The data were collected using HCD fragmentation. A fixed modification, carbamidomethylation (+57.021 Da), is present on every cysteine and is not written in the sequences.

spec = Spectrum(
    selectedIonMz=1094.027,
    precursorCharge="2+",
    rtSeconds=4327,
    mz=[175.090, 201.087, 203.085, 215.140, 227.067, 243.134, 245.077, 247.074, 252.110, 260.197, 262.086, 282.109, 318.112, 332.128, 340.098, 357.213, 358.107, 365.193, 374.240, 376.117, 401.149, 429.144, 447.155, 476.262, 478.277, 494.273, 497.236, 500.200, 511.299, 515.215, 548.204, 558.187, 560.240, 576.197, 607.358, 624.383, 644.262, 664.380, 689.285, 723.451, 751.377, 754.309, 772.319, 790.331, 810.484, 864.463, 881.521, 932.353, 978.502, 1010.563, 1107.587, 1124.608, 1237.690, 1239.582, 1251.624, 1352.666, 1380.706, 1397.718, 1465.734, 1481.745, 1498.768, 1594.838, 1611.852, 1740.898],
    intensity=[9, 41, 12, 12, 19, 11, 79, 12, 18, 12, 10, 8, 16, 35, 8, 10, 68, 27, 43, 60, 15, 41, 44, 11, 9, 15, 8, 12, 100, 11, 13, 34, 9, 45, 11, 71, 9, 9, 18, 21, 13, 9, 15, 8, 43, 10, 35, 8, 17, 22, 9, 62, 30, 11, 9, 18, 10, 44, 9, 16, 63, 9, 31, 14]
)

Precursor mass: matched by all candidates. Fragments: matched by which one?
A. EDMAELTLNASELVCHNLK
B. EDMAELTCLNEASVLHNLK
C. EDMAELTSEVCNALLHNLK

Selected: B, EDMAELTCLNEASVLHNLK.

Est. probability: 99%
Fragment matches:
  175.090 int. MA-CO
  201.087 int. AE
  203.085 int. MA
  215.140 int. LT
  227.067 b2-H2O
  243.134 int. EL
  245.077 b2
  247.074 int. DM
  252.110 int. HN
  260.197 y2
  262.086 int. TC
  318.112 int. DMA
  332.128 int. MAE
  357.213 y3-NH3
  358.107 b3-H2O
  365.193 int. LHN
  374.240 y3
  376.117 b3
  429.144 b4-H2O
  447.155 b4
  478.277 int. LHNL
  494.273 y4-NH3
  511.299 y4
  548.204 a5
  558.187 b5-H2O
  576.197 b5
  607.358 y5-NH3
  624.383 y5
  689.285 b6
  723.451 y6
  772.319 b7-H2O
  790.331 b7
  810.484 y7
  881.521 y8
  932.353 b8-H2O
  1010.563 y9
  1107.587 y10-NH3
  1124.608 y10
  1237.690 y11
  1380.706 y12-NH3
  1397.718 y12
  1481.745 y13-NH3
  1498.768 y13
  1594.838 y14-NH3
  1611.852 y14
  1740.898 y15